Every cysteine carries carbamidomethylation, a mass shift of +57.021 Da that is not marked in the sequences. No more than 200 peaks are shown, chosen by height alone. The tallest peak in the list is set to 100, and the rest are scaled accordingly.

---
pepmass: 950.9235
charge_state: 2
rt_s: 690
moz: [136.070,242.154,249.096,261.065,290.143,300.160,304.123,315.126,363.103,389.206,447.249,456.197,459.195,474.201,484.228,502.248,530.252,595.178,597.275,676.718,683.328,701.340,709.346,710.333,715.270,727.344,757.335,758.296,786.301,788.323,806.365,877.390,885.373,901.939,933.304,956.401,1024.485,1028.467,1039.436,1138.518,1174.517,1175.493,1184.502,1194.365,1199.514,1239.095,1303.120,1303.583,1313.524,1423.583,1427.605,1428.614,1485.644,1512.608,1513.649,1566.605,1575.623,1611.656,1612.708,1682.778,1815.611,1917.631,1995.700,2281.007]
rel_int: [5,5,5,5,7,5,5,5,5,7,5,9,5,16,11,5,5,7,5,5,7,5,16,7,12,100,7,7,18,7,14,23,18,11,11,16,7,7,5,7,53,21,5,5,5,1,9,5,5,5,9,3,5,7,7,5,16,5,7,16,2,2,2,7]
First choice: M(ox)TPQPGVPAEECGAAVAAE
Reliability: very likely
Lower-ranked matches: -
Modified residues: oxidation on M1
Share of listed intensity explained: 42%
Backbone bonds with an ion: 7 of 18
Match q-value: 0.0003
Precursor neutral mass: 1899.832 Da
Labelled peaks:
249.096  b2
389.206  y4
456.197  b4-18
474.201  b4
709.346  b7-18
710.333  b7-17
727.344  b7
877.390  y9
1024.485  b10
1174.517  y12
1313.524  b12
1423.583  b14-18
1682.778  b17

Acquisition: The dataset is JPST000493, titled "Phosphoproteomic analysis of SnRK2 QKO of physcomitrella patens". Recorded for this sample: organism: Physcomitrella patens. Digest: trypsin. The data come from TripleTOF 5600.